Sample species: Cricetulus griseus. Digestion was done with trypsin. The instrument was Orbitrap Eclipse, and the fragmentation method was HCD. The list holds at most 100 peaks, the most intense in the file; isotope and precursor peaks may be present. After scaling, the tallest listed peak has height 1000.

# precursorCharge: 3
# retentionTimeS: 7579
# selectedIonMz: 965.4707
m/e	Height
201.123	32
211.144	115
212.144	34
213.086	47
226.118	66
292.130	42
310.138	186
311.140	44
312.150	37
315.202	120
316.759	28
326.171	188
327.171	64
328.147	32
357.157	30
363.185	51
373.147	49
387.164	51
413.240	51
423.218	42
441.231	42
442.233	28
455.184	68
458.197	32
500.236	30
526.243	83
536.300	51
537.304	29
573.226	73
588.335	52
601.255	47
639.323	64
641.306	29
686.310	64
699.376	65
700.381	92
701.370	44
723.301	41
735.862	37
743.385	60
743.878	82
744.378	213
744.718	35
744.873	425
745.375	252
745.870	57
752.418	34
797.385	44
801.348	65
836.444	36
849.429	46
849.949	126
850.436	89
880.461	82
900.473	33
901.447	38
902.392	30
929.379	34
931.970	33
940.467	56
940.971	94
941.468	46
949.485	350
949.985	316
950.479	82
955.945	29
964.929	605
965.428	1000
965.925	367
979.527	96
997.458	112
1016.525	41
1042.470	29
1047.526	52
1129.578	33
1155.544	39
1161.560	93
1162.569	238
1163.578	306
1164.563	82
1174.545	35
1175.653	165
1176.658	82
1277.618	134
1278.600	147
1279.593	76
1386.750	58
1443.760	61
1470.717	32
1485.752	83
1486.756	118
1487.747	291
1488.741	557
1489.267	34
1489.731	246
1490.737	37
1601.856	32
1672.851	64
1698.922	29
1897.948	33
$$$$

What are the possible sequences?
AEWADIDPVPQNDGPNPVVQIIYSEK (high)

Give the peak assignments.
int IDP at 326.17, int IDP isotope at 327.17, y3 at 363.19, int WAD at 373.15, b3 at 387.16, int PQND at 455.18, b4 at 458.20, y4 at 526.24, b5 at 573.23, y10++ at 588.34, y5 at 639.32, b6 at 686.31, y6 at 752.42, b7 at 801.35, y7 at 880.46, y17-H2O++ at 940.47, y17-NH3++ at 940.97, y17-NH3++ isotope at 941.47, y17++ at 949.49, y17++ isotope at 949.99, y8 at 979.53, b9 at 997.46, y19++ at 1047.53, y10 at 1175.65, y10 isotope at 1176.66, y12 at 1386.75, y13 at 1443.76, y15 at 1672.85, y17 at 1897.95
Apparently also in the isolation window: ETPLPIDPSMFPTWPAK (2+), giving y3 at 315.20, b3 at 328.15, b4 at 441.23, y6 at 699.38, b9 at 950.48, y10 at 1161.56